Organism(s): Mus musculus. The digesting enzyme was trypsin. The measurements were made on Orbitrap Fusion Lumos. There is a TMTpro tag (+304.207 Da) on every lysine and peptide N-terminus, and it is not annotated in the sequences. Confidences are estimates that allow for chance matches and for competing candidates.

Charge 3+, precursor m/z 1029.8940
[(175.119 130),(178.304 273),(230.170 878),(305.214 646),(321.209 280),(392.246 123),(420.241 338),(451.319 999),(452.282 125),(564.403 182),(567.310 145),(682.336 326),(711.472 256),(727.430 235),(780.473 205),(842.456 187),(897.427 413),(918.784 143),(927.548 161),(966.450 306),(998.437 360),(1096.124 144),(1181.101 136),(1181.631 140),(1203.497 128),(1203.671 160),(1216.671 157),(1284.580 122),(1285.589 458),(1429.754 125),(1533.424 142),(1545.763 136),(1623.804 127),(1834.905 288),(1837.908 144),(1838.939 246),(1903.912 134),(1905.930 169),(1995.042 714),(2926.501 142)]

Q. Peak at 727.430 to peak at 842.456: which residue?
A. Gap 115.026: aspartate (D), residue mass 115.027.

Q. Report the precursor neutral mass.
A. The expression (m/z − 1.00728) × 3 evaluates to 3086.660 Da.

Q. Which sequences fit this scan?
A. FDDTNPEKEKEDFEK 0.99

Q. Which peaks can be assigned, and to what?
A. y1 +K at 451.319, y3 +FE at 727.430, y4 +D at 842.456, y10++ at 1096.124, y12++ +TN at 1203.671, b1 +F at 452.282, b2 +D at 567.310, b3 +D at 682.336, b5 +TN at 897.427, whole tag at 305.214

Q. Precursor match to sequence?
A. A theoretical m/z of 1029.8924 puts the error at +1.5 ppm.

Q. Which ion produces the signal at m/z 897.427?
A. The peak at m/z 897.427 is b5: the first 5 residues (FDDTN), charge 1+.